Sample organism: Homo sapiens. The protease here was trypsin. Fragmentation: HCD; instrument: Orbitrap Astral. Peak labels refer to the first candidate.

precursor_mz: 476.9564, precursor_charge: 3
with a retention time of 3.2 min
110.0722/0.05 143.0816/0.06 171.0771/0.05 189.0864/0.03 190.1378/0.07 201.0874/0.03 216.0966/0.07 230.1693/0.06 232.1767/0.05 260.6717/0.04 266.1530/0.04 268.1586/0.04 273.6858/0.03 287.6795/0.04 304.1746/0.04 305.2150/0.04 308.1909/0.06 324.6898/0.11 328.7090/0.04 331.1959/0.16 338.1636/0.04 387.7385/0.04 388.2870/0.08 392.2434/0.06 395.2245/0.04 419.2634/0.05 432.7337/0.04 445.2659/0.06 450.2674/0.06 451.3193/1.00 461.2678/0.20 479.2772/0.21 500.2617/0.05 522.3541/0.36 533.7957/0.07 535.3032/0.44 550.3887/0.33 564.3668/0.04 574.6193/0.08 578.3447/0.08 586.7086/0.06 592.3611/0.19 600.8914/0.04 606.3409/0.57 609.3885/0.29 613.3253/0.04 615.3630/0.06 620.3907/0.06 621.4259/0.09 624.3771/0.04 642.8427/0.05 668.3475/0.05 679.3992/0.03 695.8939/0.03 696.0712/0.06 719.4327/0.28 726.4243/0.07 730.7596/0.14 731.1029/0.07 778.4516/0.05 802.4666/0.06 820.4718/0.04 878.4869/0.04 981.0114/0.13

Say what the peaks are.
451.32 = y1, 522.35 = y2, 609.39 = y3, 535.30 = b2, 606.34 = b3, 820.47 = b5, 592.36 = y3-NH3, 802.47 = b5-H2O, 578.34 = a3, 171.08 = int TS-H2O, 189.09 = int TS, 201.09 = int EA, 305.22 = whole tag

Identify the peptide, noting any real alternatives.
[TMTpro]-TEALTSAK[TMTpro] - 0.99

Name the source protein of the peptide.
Gelsolin (GSN, P06396), residues 721 to 728 (other genes whose proteins hold it: 1).